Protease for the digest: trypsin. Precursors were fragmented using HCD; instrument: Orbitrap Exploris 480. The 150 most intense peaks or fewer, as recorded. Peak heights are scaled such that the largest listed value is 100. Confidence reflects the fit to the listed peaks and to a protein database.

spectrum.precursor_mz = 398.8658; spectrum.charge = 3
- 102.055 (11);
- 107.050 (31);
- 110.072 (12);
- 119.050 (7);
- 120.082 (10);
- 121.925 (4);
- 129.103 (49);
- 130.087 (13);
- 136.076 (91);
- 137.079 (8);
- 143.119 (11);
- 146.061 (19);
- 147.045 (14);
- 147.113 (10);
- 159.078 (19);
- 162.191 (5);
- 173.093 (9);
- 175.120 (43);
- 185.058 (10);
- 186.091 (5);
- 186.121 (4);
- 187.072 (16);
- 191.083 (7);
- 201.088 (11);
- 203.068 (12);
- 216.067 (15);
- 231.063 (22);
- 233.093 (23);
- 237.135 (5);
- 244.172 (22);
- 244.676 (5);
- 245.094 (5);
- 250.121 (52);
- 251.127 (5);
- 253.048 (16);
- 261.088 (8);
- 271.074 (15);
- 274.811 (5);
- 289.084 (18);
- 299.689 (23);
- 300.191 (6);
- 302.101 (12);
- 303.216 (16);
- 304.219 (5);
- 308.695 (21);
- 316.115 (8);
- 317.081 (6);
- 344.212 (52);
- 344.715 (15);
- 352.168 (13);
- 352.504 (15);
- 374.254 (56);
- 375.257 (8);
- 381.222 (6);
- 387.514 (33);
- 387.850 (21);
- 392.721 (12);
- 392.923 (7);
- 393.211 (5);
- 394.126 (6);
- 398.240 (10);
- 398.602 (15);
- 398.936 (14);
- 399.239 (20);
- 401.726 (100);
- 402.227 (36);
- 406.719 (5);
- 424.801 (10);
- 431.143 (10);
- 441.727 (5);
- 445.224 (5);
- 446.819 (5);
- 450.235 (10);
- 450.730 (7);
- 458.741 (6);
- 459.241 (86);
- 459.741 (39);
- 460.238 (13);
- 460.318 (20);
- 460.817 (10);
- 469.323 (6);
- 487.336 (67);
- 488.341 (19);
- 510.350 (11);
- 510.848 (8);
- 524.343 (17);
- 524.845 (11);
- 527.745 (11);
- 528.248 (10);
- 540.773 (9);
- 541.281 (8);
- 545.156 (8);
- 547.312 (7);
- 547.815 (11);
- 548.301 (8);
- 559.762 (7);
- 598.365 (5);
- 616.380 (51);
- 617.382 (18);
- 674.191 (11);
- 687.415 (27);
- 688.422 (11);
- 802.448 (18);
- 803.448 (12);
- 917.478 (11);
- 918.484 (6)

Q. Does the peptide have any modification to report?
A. Negative.

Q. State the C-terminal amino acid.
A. R, that is, arginine.

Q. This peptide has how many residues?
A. It has 10 residues.

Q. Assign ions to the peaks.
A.
175.120	y1
303.216	y2
374.254	y3
487.336	y4
244.172	y4++
616.380	y5
308.695	y5++
687.415	y6
344.212	y6++
802.448	y7
401.726	y7++
917.478	y8
459.241	y8++
540.773	y9++
598.365	y5-H2O
299.689	y5-H2O++
392.721	y7-H2O++
393.211	y7-NH3++
450.235	y8-H2O++
450.730	y8-NH3++
261.088	b2-NH3
250.121	a2
159.078	DA-CO internal
173.093	AE-CO internal
187.072	DA internal
201.088	AE internal
203.068	DD-CO internal
231.063	DD internal
302.101	DDA internal
316.115	DAE internal
394.126	YDD internal
431.143	DDAE internal
102.055	Imm-E
136.076	Imm-Y
137.079	Imm-Y iso1
244.676	y4++ iso1
300.191	y5-H2O++ iso1
304.219	y2 iso1
344.715	y6++ iso1
375.257	y3 iso1
402.227	y7++ iso1
459.741	y8++ iso1
460.238	y8++ iso2
488.341	y4 iso1
617.382	y5 iso1
688.422	y6 iso1
803.448	y7 iso1
918.484	y8 iso1

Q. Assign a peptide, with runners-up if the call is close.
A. NYDDAELAKR 0.99